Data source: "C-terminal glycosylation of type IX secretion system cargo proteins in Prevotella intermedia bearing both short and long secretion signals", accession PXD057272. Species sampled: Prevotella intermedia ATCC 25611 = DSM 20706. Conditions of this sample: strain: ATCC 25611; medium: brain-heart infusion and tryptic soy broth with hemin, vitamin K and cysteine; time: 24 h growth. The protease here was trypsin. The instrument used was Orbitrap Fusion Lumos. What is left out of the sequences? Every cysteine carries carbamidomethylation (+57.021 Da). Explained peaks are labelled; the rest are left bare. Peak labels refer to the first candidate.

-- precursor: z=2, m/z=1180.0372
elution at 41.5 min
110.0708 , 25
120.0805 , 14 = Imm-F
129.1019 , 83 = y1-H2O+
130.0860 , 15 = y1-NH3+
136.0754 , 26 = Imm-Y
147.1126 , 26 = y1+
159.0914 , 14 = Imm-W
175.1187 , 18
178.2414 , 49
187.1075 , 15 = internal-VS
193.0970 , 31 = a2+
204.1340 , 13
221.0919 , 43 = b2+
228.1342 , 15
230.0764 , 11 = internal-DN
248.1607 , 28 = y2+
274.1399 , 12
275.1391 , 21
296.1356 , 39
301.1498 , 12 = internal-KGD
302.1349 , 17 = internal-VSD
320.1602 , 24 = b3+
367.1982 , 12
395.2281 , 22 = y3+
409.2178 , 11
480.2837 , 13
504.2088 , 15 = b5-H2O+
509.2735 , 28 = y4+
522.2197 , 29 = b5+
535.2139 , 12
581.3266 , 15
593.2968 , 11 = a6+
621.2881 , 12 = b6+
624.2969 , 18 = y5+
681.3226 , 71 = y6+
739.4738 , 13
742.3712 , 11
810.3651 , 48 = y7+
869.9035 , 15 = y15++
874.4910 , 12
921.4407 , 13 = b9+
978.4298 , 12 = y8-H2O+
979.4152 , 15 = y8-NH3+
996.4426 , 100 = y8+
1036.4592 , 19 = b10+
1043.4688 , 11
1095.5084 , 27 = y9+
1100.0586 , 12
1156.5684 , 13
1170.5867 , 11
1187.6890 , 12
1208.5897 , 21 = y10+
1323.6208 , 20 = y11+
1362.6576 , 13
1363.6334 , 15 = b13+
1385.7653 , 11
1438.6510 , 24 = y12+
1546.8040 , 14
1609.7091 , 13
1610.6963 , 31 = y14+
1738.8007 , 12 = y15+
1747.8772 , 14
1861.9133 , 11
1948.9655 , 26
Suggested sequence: GYVSDVKGDN(deam)DLVWEGDNFTK
Confidence: 99%
Other possibilities: none
Modified residues: deamidation on N10
Molecular formula: C104H151N25O38
Theoretical neutral mass: 2358.0652 Da
Share of listed intensity explained: 68%
Bonds covered: 17 of 20
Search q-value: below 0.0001
Precursor neutral mass: 2358.060 Da
Stretches of unproven order: G1-Y2, S4-D5, G8-D9